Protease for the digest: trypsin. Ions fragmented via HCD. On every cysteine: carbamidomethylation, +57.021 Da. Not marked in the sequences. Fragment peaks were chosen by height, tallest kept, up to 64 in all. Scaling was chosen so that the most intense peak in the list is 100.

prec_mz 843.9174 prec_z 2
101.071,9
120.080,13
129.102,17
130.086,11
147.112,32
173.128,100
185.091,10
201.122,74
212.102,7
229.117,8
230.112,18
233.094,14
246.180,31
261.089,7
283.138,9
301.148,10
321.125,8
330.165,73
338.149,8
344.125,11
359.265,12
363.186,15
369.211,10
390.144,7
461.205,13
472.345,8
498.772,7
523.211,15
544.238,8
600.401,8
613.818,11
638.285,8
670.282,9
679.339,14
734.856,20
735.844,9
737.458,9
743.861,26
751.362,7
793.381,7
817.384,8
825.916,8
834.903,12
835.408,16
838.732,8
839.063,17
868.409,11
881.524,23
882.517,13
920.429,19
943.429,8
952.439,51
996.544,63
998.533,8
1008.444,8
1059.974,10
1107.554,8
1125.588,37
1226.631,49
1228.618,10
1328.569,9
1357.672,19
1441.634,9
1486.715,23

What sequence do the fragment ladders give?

The precursor at m/z 843.9174, charge 2+, has a neutral mass of 1685.820 Da.

We read the y series from the C-terminus, starting from water plus a proton (19.018):
y1 147.112: +128.094 = K
y2 246.180: +99.068 = V
y3 359.265: +113.085 = L/I
y4 472.345: +113.080 = L/I
y5 600.401: +128.056 = Q
y6 737.458: +137.057 = H
y8 881.524: +144.066 = a mass that would fit G + S
y9 996.544: +115.020 = possibly D
y10 1125.588: +129.044 = E
y11 1226.631: +101.043 = T
y12 1357.672: +131.041 = M
y13 1486.715: +129.043 = E
From the last y ion to the intact peptide (MH+): 200.11 = a mass that would fit L/I + S, or T + V

Here is the b series, read from the N-terminus and starting from a proton (1.007):
b2 201.122: +200.115 = a mass that would fit L/I + S, or T + V
b3 330.165: +129.043 = E
b4 461.205: +131.040 = M
b 1328.569: +867.364 = a gap that this step does not resolve
Delta (MH+ - H2O - last b): 340.25 = a gap that this step does not resolve

Partial sequence: {200.115}EMTE{115.020}{144.066}HQLLVK. Read L as L or I.

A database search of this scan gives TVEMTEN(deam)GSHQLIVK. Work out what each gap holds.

TV accounts for the 200.115 gap (calc. 200.116).
N(deam) accounts for the 115.020 gap (calc. 115.027).
GS accounts for the 144.066 gap (calc. 144.053).
Peptide mass: 1685.829 Da (calculated).

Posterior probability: 99%
Assigned peaks:
147.112	y(1)
246.180	y(2)
359.265	y(3)
472.345	y(4)
600.401	y(5)
737.458	y(6)
881.524	y(8)
996.544	y(9)
498.772	y(9)^2
1125.588	y(10)
1226.631	y(11)
613.818	y(11)^2
1357.672	y(12)
679.339	y(12)^2
1486.715	y(13)
743.861	y(13)^2
201.122	b(2)
330.165	b(3)
461.205	b(4)
1328.569	b(12)
129.102	y(1)-H2O
130.086	y(1)-NH3
734.856	y(13)-H2O^2
544.238	b(5)-H2O
173.128	a(2)
834.903	precursor-H2O^2
835.408	precursor-NH3^2
229.117	int VE
233.094	int MT
261.089	int EM
101.071	imm. Q